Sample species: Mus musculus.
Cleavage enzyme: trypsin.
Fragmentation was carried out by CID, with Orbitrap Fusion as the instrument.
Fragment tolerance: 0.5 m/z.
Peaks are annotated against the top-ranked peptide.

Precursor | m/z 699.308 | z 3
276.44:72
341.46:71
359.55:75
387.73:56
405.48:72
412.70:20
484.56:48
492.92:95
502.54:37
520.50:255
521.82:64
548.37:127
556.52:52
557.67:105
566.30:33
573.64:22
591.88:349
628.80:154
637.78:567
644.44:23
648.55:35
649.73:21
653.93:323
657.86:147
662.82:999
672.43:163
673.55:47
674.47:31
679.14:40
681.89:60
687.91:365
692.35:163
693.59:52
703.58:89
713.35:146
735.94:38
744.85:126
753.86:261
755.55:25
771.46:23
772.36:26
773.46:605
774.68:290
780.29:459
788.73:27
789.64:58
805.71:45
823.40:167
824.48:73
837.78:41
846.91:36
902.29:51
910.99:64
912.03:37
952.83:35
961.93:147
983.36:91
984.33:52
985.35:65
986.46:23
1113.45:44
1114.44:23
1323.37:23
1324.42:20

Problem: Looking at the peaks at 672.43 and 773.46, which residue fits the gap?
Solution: Gap of 101.03 observed, consistent with residue mass 101.05 for threonine (T).

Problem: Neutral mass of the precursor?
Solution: A neutral mass of 2094.902 Da follows from (m/z − 1.00728) × 3.

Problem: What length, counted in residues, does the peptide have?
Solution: The peptide has 16 residues.

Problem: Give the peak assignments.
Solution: b8-H2O++ = 548.37, y9++ = 556.52, b8++ = 557.67, a4 = 644.44, b4 = 672.43, b4 M+1 = 673.55, y6 = 692.35, b5 = 773.46, b12-H2O++ = 780.29, y7 = 823.40, y7 M+1 = 824.48, b14++ = 910.99, y8 = 983.36, y8 M+1 = 984.33, b8 = 1113.45, b8 M+1 = 1114.44

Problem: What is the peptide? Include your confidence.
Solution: (tmt)-EPSETPDQC(cam)MTADETR 99%

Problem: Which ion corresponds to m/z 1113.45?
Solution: The identity of the m/z 1113.45 peak is b8: the first 8 residues (EPSETPDQ), charge 1+.

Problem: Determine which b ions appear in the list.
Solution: b4, b5, b8 and b14.

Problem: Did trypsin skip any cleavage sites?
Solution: No, none.

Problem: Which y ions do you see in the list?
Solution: y6, y7, y8 and y9.